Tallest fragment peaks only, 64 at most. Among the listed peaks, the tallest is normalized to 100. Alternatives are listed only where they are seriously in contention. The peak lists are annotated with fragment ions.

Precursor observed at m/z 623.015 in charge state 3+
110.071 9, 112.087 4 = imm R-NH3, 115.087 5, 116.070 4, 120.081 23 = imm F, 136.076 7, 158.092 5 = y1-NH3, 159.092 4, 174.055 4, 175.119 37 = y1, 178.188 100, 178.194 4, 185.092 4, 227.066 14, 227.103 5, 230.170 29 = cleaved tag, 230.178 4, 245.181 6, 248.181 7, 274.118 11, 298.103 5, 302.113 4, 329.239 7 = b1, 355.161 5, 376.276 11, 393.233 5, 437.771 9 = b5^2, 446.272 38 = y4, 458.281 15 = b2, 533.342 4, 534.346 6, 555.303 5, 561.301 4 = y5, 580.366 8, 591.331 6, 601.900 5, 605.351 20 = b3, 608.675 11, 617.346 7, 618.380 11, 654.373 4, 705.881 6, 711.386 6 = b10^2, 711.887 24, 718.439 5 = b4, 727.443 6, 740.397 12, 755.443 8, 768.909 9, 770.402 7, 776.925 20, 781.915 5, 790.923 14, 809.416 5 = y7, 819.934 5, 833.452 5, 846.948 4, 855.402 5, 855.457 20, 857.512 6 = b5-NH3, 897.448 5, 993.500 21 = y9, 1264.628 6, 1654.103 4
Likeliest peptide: [+229.1629]-VEFLRPSFTDGTIR (confidence 99%)
Mods: a TMT 6/10/11-plex tag on the N-terminus | Elemental formula: C82[13C]4H136N21[15N]O24 | Theoretical neutral mass: 1866.0202 Da | Share of listed intensity explained: 34% | Backbone bonds with an ion: 9 of 13 | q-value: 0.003 | Protein match: Nectin-1 (NECTIN1, Q15223) | Position in protein: 97-110 | Organism: Homo sapiens | Measured neutral mass: 1866.023 Da

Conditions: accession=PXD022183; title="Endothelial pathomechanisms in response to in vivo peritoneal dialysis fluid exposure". Source species: Homo sapiens. Protease for the digest: trypsin. The fragmentation method was HCD, and the measurements were made on Q Exactive.